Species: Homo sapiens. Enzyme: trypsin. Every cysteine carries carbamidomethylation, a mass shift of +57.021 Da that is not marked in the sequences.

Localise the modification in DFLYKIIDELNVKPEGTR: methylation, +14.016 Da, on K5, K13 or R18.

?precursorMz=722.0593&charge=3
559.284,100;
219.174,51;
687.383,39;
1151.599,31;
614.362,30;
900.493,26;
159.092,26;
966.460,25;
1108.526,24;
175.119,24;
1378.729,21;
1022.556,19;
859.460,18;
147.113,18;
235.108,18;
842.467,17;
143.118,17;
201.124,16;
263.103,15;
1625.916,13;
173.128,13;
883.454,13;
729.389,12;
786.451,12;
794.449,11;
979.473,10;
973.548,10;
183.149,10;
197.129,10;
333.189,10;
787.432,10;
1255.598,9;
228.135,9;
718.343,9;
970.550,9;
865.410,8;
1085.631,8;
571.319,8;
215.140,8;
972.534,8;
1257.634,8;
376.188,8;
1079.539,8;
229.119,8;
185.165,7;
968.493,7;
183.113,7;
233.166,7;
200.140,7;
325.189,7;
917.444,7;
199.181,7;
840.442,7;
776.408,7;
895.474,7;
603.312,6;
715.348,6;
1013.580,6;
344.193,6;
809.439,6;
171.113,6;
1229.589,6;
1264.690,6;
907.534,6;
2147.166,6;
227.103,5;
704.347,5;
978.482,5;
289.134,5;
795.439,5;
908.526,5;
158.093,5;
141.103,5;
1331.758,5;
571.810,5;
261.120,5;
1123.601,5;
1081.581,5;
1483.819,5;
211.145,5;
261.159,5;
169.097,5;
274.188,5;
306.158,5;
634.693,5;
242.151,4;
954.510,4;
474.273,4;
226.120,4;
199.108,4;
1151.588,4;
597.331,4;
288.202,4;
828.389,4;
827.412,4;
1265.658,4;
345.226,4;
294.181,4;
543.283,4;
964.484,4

On the basis of y6 at 687.383, y8 at 900.493 and b9 at 1151.599, the site that fits is K5, not K13. The ions y5 at 559.284, y6 at 687.383 and b9 at 1151.599 fit K5 and not R18. The peptide is DFLYK(+14.02)IIDELNVKPEGTR, with the modification on K5.

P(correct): 85%
Identified fragments: 175.119 = y1, 333.189 = y3, 559.284 = y5, 687.383 = y6, 344.193 = y6^2+, 786.451 = y7, 900.493 = y8, 1013.580 = y9, 571.810 = y10^2+, 1257.634 = y11, 1483.819 = y13, 1625.916 = y14, 634.693 = y16^3+, 263.103 = b2, 376.188 = b3, 794.449 = b6, 907.534 = b7, 1022.556 = b8, 1151.599 = b9, 1264.690 = b10, 1378.729 = b11, 158.093 = y1-NH3, 883.454 = y8-NH3, 235.108 = a2, 1123.601 = a9